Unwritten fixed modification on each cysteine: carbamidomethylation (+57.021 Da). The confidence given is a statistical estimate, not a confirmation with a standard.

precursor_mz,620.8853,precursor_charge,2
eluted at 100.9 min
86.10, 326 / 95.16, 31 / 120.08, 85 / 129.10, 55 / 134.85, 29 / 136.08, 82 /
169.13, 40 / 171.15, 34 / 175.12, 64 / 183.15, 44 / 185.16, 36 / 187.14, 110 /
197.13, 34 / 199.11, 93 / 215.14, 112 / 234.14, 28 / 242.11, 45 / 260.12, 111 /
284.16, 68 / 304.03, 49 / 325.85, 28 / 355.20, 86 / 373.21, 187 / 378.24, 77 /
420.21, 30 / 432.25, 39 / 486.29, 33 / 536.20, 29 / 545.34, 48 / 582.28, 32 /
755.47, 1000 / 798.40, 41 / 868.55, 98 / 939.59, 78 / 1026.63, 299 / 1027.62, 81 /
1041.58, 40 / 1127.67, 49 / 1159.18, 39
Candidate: ITSALPILGLSR
Assignment confidence: very strong, 99%
Not ruled out: none found
PTMs: none
Elemental formula: C56H101N15O16
Calculated monoisotopic mass: 1239.7551 Da
Mass error: +0.8 ppm
Explained intensity: 76%
Bond coverage: 8 of 11
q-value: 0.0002
Order not fixed by the main ion series: P6-I7, G9-S11
Explained peaks:
86.10 → immonium L/I
175.12 → y1
187.14 → a2
197.13 → b2-H2O
215.14 → b2
242.11 → TSA-H2O internal
260.12 → TSA internal
284.16 → b3-H2O
355.20 → b4-H2O
373.21 → b4
378.24 → y7^2+
432.25 → y4
486.29 → b5
545.34 → y5
755.47 → y7
868.55 → y8
939.59 → y9
1026.63 → y10
1127.67 → y11

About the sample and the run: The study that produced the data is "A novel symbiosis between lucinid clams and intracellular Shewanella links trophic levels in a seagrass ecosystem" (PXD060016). Recorded for this sample: organism: Loripes orbiculatus with symbionts (Candidatus Thiodiazotropha taylori, Shewanella sp.); material: gill tissue; setting: intertidal seagrass sediment. Enzyme used for proteolysis: trypsin. Setup: Q Exactive HF, HCD.